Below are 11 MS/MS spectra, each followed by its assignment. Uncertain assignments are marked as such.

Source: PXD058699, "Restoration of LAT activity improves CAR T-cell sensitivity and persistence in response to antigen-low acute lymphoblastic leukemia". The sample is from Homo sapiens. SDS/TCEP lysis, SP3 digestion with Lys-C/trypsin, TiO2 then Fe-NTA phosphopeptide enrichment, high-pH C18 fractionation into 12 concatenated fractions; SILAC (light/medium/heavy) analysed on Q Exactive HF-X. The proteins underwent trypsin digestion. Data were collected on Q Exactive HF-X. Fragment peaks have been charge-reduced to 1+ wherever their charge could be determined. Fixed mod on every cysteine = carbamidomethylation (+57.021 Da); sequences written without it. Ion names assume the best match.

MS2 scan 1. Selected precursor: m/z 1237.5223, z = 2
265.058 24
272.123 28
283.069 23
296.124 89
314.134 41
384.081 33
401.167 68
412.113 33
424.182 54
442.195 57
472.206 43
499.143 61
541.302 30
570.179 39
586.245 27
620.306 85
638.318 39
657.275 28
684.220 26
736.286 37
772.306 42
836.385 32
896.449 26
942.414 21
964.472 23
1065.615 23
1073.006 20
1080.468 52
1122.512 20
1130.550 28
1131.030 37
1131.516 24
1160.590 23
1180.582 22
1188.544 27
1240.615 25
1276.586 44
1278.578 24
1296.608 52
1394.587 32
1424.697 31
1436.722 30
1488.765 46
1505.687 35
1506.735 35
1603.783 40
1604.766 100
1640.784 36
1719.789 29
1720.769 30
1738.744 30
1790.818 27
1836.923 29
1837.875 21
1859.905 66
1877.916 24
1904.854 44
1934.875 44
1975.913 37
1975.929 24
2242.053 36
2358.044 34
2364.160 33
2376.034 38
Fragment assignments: {"283.069": "y2", "412.113": "y3", "499.143": "y4", "570.179": "y5", "684.220": "y6", "1394.587": "y14", "1738.744": "y17", "1934.875": "y19", "272.123": "b3", "736.286": "b7", "1080.468": "b10", "1276.586": "b12", "1505.687": "b15", "1604.766": "b16", "1719.789": "b17", "1790.818": "b18", "1904.854": "b19", "1975.913": "b20", "265.058": "y2-H2O", "314.134": "y3-H3PO4", "401.167": "y4-H3PO4", "472.206": "y5-H3PO4", "586.245": "y6-H3PO4", "657.275": "y7-H3PO4", "772.306": "y8-H3PO4", "942.414": "y10-H3PO4", "1296.608": "y14-H3PO4", "1424.697": "y15-H3PO4", "1640.784": "y17-H3PO4", "1720.769": "y17-H2O", "1836.923": "y19-H3PO4", "442.195": "b5-H3PO4", "638.318": "b7-H3PO4", "1877.916": "b20-H3PO4", "1188.544": "precursor-H3PO4^2+", "384.081": "DST(ph) internal", "541.302": "PVSEK internal"}
Putative IDs: {"VGDST(ph)PVSEKPVSAAVDANASES(ph)P": 0.55, "VGDS(ph)TPVSEKPVSAAVDANASES(ph)P": 0.40}
The site of the modification is ambiguous.
Species: Homo sapiens

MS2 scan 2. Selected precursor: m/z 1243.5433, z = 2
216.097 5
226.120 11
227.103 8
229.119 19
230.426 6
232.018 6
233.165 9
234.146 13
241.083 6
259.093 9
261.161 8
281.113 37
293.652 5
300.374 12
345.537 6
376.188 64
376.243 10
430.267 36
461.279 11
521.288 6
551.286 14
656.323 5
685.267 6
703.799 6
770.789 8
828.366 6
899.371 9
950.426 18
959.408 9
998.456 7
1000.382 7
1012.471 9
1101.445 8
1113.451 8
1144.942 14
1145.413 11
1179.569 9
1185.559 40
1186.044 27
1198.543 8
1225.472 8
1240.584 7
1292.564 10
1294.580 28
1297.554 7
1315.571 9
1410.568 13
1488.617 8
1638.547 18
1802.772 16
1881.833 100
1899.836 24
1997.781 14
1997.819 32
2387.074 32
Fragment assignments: {"234.146": "y2", "430.267": "y4", "998.456": "y9", "1410.568": "y12", "1997.819": "y17", "229.119": "b2", "376.188": "b3", "1488.617": "b12", "1802.772": "b15", "1899.836": "y17-H3PO4", "950.426": "y17-H3PO4^2+"}
Putative IDs: {"LDFLPEMMVDHCSLNSS(ph)PVSK": 0.80, "LDFLPEMMVDHCSLNS(ph)SPVSK": 0.05}
The site of the modification is ambiguous.
Species: Homo sapiens

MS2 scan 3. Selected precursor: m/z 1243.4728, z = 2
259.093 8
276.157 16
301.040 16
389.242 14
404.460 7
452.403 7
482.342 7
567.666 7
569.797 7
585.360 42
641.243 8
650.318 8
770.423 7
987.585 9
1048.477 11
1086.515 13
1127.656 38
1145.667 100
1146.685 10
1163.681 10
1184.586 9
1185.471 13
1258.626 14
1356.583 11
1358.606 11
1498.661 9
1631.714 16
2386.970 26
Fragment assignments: {"276.157": "y2", "389.242": "y3", "585.360": "y5", "1356.583": "y12", "1086.515": "y10-H3PO4", "1258.626": "y12-H3PO4", "1631.714": "y15-H3PO4"}
Putative IDs: {"SS(ph)SNDSVDEETAESDTS(ph)PVLEK": 0.20, "SSS(ph)NDSVDEETAESDTS(ph)PVLEK": 0.20, "SSSNDS(ph)VDEETAESDTS(ph)PVLEK": 0.15, "S(ph)SSNDSVDEETAESDTS(ph)PVLEK": 0.15}
The site of the modification is ambiguous.

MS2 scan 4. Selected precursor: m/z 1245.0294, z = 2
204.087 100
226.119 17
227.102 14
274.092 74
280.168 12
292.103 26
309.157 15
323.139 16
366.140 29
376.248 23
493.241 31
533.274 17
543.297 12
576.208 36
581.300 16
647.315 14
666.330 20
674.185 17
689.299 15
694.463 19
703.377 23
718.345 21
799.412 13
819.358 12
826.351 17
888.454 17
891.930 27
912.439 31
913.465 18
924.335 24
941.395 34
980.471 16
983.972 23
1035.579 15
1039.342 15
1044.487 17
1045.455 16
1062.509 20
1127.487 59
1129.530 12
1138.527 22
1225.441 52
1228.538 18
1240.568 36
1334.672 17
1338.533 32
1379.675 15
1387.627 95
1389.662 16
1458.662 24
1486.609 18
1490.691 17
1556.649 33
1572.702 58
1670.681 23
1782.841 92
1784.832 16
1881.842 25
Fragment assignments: {"674.185": "y7", "924.335": "y9", "1039.342": "y10", "1225.441": "y12", "1338.533": "y13", "1556.649": "y15", "1670.681": "y16", "819.358": "b8", "576.208": "y7-H3PO4", "689.299": "y8-H3PO4", "826.351": "y9-H3PO4", "941.395": "y10-H3PO4", "1127.487": "y12-H3PO4", "1240.568": "y13-H3PO4", "1387.627": "y14-H3PO4", "1458.662": "y15-H3PO4", "1572.702": "y16-H3PO4", "1782.841": "y18-H3PO4", "891.930": "y18-H3PO4^2+", "983.972": "y20-H3PO4^2+"}
Putative IDs: {"GISS(ph)PSPINAFLSVDHLGGGGES(ph)M": 0.65, "GIS(ph)SPSPINAFLSVDHLGGGGES(ph)M": 0.15, "GISSPS(ph)PINAFLSVDHLGGGGES(ph)M": 0.10}
The site of the modification is ambiguous.
Species: Homo sapiens

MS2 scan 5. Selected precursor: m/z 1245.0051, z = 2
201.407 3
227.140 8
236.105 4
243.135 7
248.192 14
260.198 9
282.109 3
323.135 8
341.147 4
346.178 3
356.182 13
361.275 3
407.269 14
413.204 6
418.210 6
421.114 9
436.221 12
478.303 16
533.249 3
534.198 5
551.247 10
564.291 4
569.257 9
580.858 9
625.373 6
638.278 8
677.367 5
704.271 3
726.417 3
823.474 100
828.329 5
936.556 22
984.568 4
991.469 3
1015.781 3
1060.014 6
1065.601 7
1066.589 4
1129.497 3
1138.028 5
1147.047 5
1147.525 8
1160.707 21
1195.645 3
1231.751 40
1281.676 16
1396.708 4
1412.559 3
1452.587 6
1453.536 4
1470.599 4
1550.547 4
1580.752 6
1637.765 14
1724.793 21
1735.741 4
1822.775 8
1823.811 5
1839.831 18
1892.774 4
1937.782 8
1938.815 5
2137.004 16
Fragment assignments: {"260.198": "y2", "407.269": "y3", "478.303": "y4", "625.373": "y5", "726.417": "y6", "823.474": "y7", "936.556": "y8", "1065.601": "y9", "1281.676": "y11", "1396.708": "y12", "1735.741": "y15", "1822.775": "y16", "1937.782": "y17", "1580.752": "y14-H3PO4", "1637.765": "y15-H3PO4", "1724.793": "y16-H3PO4", "1839.831": "y17-H3PO4", "2137.004": "y20-H3PO4", "341.147": "b4-H3PO4", "421.114": "b4-H2O", "534.198": "b5-H2O", "569.257": "b6-H3PO4", "828.329": "b9-H3PO4", "243.135": "EL internal", "346.178": "PTF internal", "413.204": "PSLD internal", "677.367": "PTFAFL internal"}
Putative IDs: {"SS(ph)PSLDSGDS(ph)DSEELPTFAFLK": 0.85, "S(ph)SPSLDSGDS(ph)DSEELPTFAFLK": 0.10}
The site of the modification is ambiguous.
Monoisotopic mass: 2487.9972 Da | Share of listed intensity explained: 58% | Bonds covered: 13 of 21 | Species: Homo sapiens

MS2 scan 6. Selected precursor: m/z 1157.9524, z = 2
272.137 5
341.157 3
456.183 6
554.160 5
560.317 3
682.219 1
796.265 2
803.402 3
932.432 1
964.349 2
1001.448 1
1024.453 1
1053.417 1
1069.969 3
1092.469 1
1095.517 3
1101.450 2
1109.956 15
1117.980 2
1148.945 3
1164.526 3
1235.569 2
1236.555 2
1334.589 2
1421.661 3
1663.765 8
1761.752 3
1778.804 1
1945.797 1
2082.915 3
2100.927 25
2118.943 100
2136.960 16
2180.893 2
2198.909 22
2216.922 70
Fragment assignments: {"560.317": "y6", "803.402": "y8", "932.432": "y9", "1095.517": "y10", "1761.752": "y17", "272.137": "b2", "554.160": "b4", "682.219": "b6", "796.265": "b7", "1053.417": "b10", "1164.526": "y11-H3PO4", "1235.569": "y12-H3PO4", "1421.661": "y14-H3PO4", "1663.765": "y17-H3PO4", "1778.804": "y18-H3PO4", "1945.797": "y19-H3PO4", "341.157": "b3-H3PO4", "456.183": "b4-H3PO4", "964.349": "b9-H2O", "1148.945": "precursor-H2O^2+"}
Putative IDs: {"RDS(ph)DGANSVAS(ph)YENEGASGIR": 0.80, "RDS(ph)DGANS(ph)VASYENEGASGIR": 0.20}
The site of the modification is ambiguous.
Species: Homo sapiens

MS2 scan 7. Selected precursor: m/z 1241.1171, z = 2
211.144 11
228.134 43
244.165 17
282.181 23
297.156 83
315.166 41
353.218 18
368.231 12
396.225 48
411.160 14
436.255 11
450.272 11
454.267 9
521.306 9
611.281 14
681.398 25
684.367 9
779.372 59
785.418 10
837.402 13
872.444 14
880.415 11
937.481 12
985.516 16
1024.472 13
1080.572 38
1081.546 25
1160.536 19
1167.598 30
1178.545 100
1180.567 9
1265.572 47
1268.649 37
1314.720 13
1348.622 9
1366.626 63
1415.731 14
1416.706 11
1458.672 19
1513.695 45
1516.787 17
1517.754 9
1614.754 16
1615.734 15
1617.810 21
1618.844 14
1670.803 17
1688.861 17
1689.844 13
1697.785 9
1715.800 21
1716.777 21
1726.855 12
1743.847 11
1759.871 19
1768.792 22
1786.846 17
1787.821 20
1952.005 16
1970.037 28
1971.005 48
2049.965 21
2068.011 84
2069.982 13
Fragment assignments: {"244.165": "y2", "411.160": "y3", "611.281": "y5", "779.372": "y7", "880.415": "y8", "1178.545": "y11", "1265.572": "y12", "1366.626": "y13", "1513.695": "y14", "1614.754": "y15", "1715.800": "y16", "1786.846": "y17", "2068.011": "y20", "228.134": "b2", "315.166": "b3", "681.398": "y7-H3PO4", "1080.572": "y11-H3PO4", "1160.536": "y11-H2O", "1167.598": "y12-H3PO4", "1268.649": "y13-H3PO4", "1348.622": "y13-H2O", "1415.731": "y14-H3PO4", "1617.810": "y16-H3PO4", "1697.785": "y16-H2O", "1688.861": "y17-H3PO4", "1759.871": "y18-H3PO4", "1970.037": "y20-H3PO4", "2049.965": "y20-H2O", "985.516": "y20-H3PO4^2+", "297.156": "b3-H2O", "396.225": "b4-H2O", "211.144": "PL internal", "282.181": "PLA internal", "353.218": "PLAA internal", "454.267": "PLAAT internal"}
Putative IDs: {"VQSVPLAATTFTSPSNTPASIS(ph)PK": 0.98}
Monoisotopic mass: 2480.2200 Da | Share of listed intensity explained: 71% | Bonds covered: 15 of 23 | Species: Homo sapiens

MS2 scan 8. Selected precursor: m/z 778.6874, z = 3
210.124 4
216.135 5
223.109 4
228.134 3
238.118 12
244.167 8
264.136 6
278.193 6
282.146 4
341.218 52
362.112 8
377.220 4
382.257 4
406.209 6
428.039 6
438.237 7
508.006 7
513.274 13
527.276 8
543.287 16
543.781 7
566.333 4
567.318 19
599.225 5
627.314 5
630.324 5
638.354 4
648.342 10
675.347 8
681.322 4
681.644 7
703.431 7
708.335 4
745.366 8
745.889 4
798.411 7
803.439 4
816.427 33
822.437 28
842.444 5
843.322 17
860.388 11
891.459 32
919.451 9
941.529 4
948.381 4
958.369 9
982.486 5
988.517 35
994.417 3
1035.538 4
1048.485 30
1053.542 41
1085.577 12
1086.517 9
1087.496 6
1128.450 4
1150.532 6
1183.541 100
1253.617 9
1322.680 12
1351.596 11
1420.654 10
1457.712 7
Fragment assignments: {"244.167": "y2", "341.218": "y3", "567.318": "y5", "638.354": "y6", "822.437": "y8", "1183.541": "y11", "648.342": "b6", "816.427": "b8", "891.459": "y9-H3PO4", "988.517": "y10-H3PO4", "1085.577": "y11-H3PO4", "543.287": "y11-H3PO4^2+", "1420.654": "y14-H3PO4", "630.324": "b6-H2O", "798.411": "b8-H2O", "1053.542": "b11-H3PO4", "527.276": "b11-H3PO4^2+", "223.109": "a2", "216.135": "SK internal", "362.112": "PPS(ph) internal", "438.237": "PTAPA internal"}
Putative IDs: {"YSKPTAPAPS(ph)APPS(ph)PSAPEPPK": 0.98}
Monoisotopic mass: 2333.0382 Da | Share of listed intensity explained: 59% | Bonds covered: 8 of 21 | Species: Homo sapiens

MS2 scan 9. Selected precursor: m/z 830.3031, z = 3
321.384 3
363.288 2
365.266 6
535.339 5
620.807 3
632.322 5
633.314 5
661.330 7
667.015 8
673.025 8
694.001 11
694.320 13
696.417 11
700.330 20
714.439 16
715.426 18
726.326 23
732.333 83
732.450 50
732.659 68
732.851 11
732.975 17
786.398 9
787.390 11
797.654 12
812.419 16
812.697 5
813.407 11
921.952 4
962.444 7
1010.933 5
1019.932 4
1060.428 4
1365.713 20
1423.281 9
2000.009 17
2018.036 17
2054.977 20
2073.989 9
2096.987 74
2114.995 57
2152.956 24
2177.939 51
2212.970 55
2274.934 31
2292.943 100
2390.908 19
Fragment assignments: {"732.851": "y13^2+", "1060.428": "y18^2+", "962.444": "y8-NH3", "797.654": "precursor-H3PO4^3+"}
Putative IDs: {"DSS(ph)DEEDS(ph)QSQAASFPEDKEK": 0.10, "DS(ph)SDEEDS(ph)QSQAASFPEDKEK": 0.10, "DSS(ph)DEEDSQSQAAS(ph)FPEDKEK": 0.05, "DSSDEEDSQS(ph)QAAS(ph)FPEDKEK": 0.05}
The site of the modification is ambiguous.

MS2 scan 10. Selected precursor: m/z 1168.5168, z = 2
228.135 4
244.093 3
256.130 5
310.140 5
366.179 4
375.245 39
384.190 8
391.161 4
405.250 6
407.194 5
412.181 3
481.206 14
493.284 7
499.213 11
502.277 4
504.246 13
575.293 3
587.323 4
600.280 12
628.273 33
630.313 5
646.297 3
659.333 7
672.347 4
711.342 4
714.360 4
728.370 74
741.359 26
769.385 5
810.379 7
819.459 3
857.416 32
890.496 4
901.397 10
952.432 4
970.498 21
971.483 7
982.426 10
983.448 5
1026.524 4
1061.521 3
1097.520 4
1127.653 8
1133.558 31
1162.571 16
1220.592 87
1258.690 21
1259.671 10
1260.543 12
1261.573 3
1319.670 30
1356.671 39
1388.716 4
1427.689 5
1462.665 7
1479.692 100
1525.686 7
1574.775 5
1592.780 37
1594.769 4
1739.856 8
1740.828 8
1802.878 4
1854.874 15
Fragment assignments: {"502.277": "y4", "728.370": "y6", "857.416": "y7", "970.498": "y8", "1133.558": "y9", "1220.592": "y10", "1319.670": "y11", "1479.692": "y12", "1592.780": "y13", "1739.856": "y14", "1854.874": "y15", "711.342": "y6-NH3", "1462.665": "y12-NH3", "1574.775": "y13-H2O", "983.448": "y16-NH3^2+", "256.130": "b3-H3PO4", "384.190": "b4-H3PO4", "499.213": "b5-H3PO4", "228.135": "VQ internal", "244.093": "QD internal", "391.161": "QDF internal", "504.246": "QDFI internal"}
Putative IDs: {"S(ph)SVQDFICVSYLEPEQQAR": 0.80, "SS(ph)VQDFICVSYLEPEQQAR": 0.20}
The site of the modification is ambiguous.
Species: Homo sapiens

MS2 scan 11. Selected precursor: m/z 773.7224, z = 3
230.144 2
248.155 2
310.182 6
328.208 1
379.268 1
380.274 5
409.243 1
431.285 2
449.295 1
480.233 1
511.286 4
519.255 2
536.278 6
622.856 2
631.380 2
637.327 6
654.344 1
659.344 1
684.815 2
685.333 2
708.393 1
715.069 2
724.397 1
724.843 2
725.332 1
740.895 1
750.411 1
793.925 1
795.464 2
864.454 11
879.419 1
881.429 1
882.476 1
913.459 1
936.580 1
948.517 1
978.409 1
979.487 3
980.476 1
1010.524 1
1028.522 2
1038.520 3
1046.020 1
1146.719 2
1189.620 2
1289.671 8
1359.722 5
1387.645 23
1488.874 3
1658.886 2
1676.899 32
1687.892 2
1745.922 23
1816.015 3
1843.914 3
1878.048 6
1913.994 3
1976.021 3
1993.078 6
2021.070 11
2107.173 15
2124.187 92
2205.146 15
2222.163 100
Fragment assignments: none
Putative IDs: no confident match